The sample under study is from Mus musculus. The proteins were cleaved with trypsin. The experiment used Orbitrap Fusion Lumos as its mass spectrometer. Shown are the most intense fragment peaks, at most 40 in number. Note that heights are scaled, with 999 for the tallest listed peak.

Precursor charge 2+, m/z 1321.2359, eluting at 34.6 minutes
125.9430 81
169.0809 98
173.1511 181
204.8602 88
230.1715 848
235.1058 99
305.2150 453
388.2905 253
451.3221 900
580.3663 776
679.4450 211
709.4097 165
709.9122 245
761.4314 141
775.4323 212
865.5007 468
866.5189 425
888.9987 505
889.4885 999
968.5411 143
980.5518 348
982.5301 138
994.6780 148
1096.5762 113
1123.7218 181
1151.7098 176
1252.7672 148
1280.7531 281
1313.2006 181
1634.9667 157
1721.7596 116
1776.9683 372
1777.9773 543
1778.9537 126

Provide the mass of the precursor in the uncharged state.
2640.457 Da, found by subtracting 1.00728 from the m/z and multiplying the difference by 2.

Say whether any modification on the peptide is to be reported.
Yes, this peptide has a TMTpro tag on the N-terminus, a TMTpro tag on K2 and a TMTpro tag on K13.

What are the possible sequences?
[+304.2071]-RK[+304.2071]EEEHMIDWVEK[+304.2071] - very high, 99%

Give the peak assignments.
intact tag	305.22
y1	451.32
y2	580.37
b6 2+	709.41
b6 2+ iso1	709.91
y5	980.55
a3	994.68
a4	1123.72
b4	1151.71
b5	1280.75
b9	1776.97
b9 iso1	1777.98